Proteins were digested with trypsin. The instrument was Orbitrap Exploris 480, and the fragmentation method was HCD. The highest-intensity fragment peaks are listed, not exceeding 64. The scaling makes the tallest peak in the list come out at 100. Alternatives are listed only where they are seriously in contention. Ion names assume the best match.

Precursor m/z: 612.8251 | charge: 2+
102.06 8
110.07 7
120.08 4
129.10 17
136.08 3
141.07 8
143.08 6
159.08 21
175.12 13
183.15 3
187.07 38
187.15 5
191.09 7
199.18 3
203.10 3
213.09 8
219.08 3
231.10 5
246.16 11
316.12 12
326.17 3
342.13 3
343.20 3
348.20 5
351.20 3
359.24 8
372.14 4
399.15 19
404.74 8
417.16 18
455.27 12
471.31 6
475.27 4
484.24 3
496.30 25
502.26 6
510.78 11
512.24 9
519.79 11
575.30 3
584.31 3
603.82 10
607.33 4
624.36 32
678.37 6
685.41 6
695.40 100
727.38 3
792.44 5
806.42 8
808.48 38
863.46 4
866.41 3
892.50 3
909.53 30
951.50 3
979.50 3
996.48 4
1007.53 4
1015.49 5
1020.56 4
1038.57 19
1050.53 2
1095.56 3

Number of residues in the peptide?
11 residues.

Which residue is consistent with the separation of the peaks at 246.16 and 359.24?
The spacing comes out at 113.08. That corresponds to leucine or isoleucine (L/I), residue mass 113.08.

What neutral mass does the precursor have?
Computed: 1223.636 Da. Method: (m/z − 1.00728) × 2.

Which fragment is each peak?
175.12 = y(1)+ +R; 246.16 = y(2)+ +A; 359.24 = y(3)+ +L; 496.30 = y(4)+ +H; 624.36 = y(5)+ +Q; 695.40 = y(6)+ +A; 348.20 = y(6)++; 808.48 = y(7)+ +I; 404.74 = y(7)++; 909.53 = y(8)+ +T; 455.27 = y(8)++; 1038.57 = y(9)+ +E; 519.79 = y(9)++; 584.31 = y(10)++ +E; 187.07 = b(2)+ +GE; 316.12 = b(3)+ +E; 417.16 = b(4)+ +T; 866.41 = b(8)+; 979.50 = b(9)+ +L; 1050.53 = b(10)+ +A; 607.33 = y(5)-NH3+; 678.37 = y(6)-NH3+; 892.50 = y(8)-NH3+; 1020.56 = y(9)-H2O+; 510.78 = y(9)-H2O++; 399.15 = b(4)-H2O+; 512.24 = b(5)-H2O+; 159.08 = a(2)+; 951.50 = a(9)+; 603.82 = parent-H2O++; 203.10 = internal ET-CO; 213.09 = internal ET-H2O; 231.10 = internal ET; 102.06 = imm. E; 110.07 = imm. H

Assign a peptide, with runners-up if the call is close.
{"GEETIAQHLAR": "99%"}